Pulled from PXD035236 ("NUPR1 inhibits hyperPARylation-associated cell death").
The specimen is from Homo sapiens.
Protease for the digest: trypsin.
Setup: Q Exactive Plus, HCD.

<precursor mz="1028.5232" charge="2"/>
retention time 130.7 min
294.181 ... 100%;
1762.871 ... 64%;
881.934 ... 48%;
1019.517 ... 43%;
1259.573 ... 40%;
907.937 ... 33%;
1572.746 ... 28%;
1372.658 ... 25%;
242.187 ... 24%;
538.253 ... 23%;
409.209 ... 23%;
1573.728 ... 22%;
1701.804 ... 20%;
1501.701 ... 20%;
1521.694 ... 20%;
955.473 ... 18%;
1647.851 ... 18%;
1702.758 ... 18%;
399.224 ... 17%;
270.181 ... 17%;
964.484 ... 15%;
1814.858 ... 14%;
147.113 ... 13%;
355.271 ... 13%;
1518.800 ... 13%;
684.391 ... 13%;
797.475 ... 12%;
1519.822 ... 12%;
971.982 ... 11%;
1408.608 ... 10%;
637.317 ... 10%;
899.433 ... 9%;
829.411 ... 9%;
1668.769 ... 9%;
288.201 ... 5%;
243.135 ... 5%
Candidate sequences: not identified
Measured neutral mass: 2055.032 Da